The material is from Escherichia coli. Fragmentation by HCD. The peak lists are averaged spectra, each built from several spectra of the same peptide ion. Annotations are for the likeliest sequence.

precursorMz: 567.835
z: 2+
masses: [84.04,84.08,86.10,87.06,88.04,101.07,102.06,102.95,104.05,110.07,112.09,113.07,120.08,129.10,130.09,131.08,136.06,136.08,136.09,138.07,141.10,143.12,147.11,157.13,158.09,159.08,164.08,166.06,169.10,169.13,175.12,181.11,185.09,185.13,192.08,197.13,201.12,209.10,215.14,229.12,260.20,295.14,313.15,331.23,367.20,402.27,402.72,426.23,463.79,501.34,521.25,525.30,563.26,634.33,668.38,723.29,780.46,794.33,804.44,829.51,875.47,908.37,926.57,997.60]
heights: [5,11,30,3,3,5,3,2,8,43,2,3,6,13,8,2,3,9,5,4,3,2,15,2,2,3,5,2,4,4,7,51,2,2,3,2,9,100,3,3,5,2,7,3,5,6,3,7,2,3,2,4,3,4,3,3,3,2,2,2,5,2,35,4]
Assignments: 84.04 [Q-NH3 immonium], 84.08 [K-NH3 immonium], 86.10 [L/I immonium], 101.07 [Q immonium], 110.07 [H immonium], 129.10 [y1-H2O], 130.09 [y1-NH3], 141.10 [int AP-CO], 147.11 [y1], 157.13 [int AI-CO], 169.10 [int AP], 181.11 [a2], 185.09 [int PS], 185.13 [int AI], 209.10 [b2], 260.20 [y2], 295.14 [int PSQ-H2O], 313.15 [int PSQ], 331.23 [y3], 367.20 [b7 2+], 402.27 [y4], 402.72 [b8 2+], 426.23 [int PSQI], 463.79 [y9 2+], 501.34 [y5], 521.25 [b5], 525.30 [int PSQIV], 634.33 [b6], 804.44 [b8], 829.51 [y8], 875.47 [b9], 926.57 [y9], 997.60 [y10]
Leading candidate: HAPSQIVAAIK
Probability correct: 99%
Could also be: none found
PTMs: none | Calculated mass: 1133.6557 Da | Backbone bonds with an ion: 9 of 10 | Taxon: Escherichia coli